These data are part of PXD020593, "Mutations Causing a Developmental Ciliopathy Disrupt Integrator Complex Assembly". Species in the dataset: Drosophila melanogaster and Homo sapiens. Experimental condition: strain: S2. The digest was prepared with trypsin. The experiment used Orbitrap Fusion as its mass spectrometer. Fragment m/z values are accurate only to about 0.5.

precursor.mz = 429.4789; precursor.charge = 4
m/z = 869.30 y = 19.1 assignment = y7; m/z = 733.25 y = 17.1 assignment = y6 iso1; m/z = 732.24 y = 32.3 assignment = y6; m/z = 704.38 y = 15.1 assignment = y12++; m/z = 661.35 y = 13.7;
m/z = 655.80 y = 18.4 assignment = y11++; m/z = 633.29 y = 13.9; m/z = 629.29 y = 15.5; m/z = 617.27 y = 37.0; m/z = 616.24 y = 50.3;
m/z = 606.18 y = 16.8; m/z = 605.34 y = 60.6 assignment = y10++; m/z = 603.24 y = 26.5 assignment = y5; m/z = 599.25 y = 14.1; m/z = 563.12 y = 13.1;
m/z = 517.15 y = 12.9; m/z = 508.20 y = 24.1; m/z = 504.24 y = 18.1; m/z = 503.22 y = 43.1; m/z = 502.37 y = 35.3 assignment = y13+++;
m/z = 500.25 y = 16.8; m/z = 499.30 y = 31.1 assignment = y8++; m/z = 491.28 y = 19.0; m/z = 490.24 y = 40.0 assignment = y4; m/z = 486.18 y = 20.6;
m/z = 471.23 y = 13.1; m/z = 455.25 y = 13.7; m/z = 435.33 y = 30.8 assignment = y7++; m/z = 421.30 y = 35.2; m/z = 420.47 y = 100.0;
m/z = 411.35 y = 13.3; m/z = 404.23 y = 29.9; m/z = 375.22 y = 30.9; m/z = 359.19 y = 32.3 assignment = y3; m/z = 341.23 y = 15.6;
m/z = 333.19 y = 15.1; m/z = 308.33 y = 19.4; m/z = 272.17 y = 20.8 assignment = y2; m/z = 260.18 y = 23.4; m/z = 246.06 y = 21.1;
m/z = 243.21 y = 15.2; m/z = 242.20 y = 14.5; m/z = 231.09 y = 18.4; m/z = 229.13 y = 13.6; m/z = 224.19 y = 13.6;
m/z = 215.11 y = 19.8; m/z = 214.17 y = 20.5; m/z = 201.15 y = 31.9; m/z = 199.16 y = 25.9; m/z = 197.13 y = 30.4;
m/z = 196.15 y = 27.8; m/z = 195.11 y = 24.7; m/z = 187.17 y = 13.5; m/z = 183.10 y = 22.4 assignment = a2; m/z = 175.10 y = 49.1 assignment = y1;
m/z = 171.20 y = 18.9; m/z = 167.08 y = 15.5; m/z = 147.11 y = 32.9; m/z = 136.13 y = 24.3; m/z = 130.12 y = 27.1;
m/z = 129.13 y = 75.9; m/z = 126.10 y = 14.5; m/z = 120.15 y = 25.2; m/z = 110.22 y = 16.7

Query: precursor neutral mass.
By the relation M = (m/z − 1.00728) × 4, M is 1713.886 Da.

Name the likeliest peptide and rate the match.
1. IPPPTPDKHELMSPR - 99%